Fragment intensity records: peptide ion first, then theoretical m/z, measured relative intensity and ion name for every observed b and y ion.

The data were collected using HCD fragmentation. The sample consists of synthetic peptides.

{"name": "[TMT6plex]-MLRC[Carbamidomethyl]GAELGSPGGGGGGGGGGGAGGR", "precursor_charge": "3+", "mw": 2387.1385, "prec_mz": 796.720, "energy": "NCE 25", "peak_list": [[524.267, 222, "b7++"], [542.748, 999, "y16++"], [580.810, 111, "b8++"], [609.320, 111, "b9++"], [652.836, 666, "b10++"], [758.384, 111, "b13++"], [987.435, 111, "y15+"], [1084.488, 333, "y16+"], [1304.665, 222, "b10+"]]}

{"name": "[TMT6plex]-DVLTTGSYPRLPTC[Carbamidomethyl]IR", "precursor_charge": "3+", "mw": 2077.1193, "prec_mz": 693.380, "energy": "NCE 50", "peak_list": [[175.119, 460, "y1+"], [288.203, 80, "y2+"], [345.197, 999, "b1+"], [444.266, 629, "b2+"], [448.234, 40, "y3+"], [549.281, 30, "y4+"], [557.350, 300, "b3+"], [646.334, 160, "y5+"], [658.397, 80, "b4+"], [660.361, 20, "b10++"], [759.418, 70, "y6+"], [816.466, 50, "b6+"], [867.472, 10, "y15++"], [903.498, 30, "b7+"]]}

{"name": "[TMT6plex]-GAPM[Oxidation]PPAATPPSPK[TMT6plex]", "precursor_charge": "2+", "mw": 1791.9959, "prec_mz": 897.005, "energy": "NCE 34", "peak_list": [[287.192, 110, "b1+"], [358.229, 559, "b2+"], [376.276, 70, "y1+"], [455.282, 60, "b3+"], [473.328, 599, "y2+"], [547.824, 10, "y9++"], [560.361, 110, "y3+"], [596.350, 400, "y10++"], [602.317, 280, "b4+"], [657.413, 130, "y4+"], [699.370, 20, "b5+"], [718.394, 40, "y12++"], [754.466, 999, "y5+"], [855.514, 150, "y6+"], [867.460, 30, "b7+"], [926.551, 50, "y7+"], [938.497, 50, "b8+"], [997.588, 20, "y8+"], [1039.544, 100, "b9+"], [1094.641, 40, "y9+"], [1191.693, 120, "y10+"], [1320.682, 10, "b12+"], [1435.782, 10, "y12+"]]}

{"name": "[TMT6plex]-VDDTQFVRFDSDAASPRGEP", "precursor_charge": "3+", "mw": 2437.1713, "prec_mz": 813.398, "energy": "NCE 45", "peak_list": [[116.071, 440, "y1+"], [321.664, 90, "y6++"], [329.239, 250, "b1+"], [444.266, 430, "b2+"], [458.236, 90, "y4+"], [555.289, 240, "y5+"], [559.292, 999, "b3+"], [595.822, 70, "b8++"], [642.321, 210, "y6+"], [660.340, 330, "b4+"], [713.358, 100, "y7+"], [726.870, 240, "b10++"], [770.386, 120, "b11++"], [784.395, 639, "y8+"], [788.399, 659, "b5+"], [827.899, 579, "b12++"], [863.418, 120, "b13++"], [898.936, 60, "b14++"], [899.422, 90, "y9+"], [935.467, 260, "b6+"], [940.450, 80, "y17++"], [986.454, 330, "y10+"], [1034.536, 60, "b7+"], [1101.481, 80, "y11+"], [1248.549, 70, "y12+"]]}

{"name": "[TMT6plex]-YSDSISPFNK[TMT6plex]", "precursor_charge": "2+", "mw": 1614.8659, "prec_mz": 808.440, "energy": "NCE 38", "peak_list": [[376.276, 340, "y1+"], [393.234, 300, "b1+"], [480.266, 160, "b2+"], [490.319, 260, "y2+"], [595.292, 999, "b3+"], [637.387, 70, "y3+"], [682.325, 529, "b4+"], [734.440, 819, "y4+"], [795.409, 330, "b5+"], [821.472, 509, "y5+"], [882.441, 400, "b6+"], [934.556, 70, "y6+"], [1021.588, 270, "y7+"], [1126.562, 60, "b8+"], [1136.615, 60, "y8+"], [1223.647, 120, "y9+"], [1240.605, 50, "b9+"]]}

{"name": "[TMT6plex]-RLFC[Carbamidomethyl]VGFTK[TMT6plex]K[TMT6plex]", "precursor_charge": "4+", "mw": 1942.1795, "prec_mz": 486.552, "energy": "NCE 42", "peak_list": [[193.639, 220, "b1++"], [323.716, 90, "b3++"], [367.270, 90, "y2++"], [376.276, 809, "y1+"], [386.271, 130, "b1+"], [403.731, 260, "b4++"], [417.794, 230, "y3++"], [453.265, 50, "b5++"], [481.776, 280, "b6++"], [491.328, 180, "y4++"], [499.355, 30, "b2+"], [519.839, 999, "y5++"], [523.311, 60, "b9+++"], [555.310, 60, "b7++"], [569.373, 240, "y6++"], [605.834, 50, "b8++"], [646.424, 110, "b3+"], [649.389, 100, "y7++"], [722.923, 50, "y8++"], [779.465, 70, "y9++"], [806.454, 110, "b4+"], [905.523, 40, "b5+"], [962.544, 90, "b6+"], [1109.613, 30, "b7+"]]}

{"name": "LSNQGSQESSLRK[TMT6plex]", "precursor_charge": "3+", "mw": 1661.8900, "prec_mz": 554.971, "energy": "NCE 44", "peak_list": [[201.123, 120, "b2+"], [266.692, 20, "y2++"], [315.166, 20, "b3+"], [323.234, 30, "y3++"], [366.750, 80, "y4++"], [376.276, 290, "y1+"], [410.266, 410, "y5++"], [474.787, 260, "y6++"], [538.817, 210, "y7++"], [582.333, 360, "y8++"], [610.843, 999, "y9++"], [674.873, 210, "y10++"], [731.894, 140, "y11++"], [775.410, 140, "y12++"], [819.525, 50, "y5+"], [948.568, 30, "y6+"], [1076.626, 20, "y7+"]]}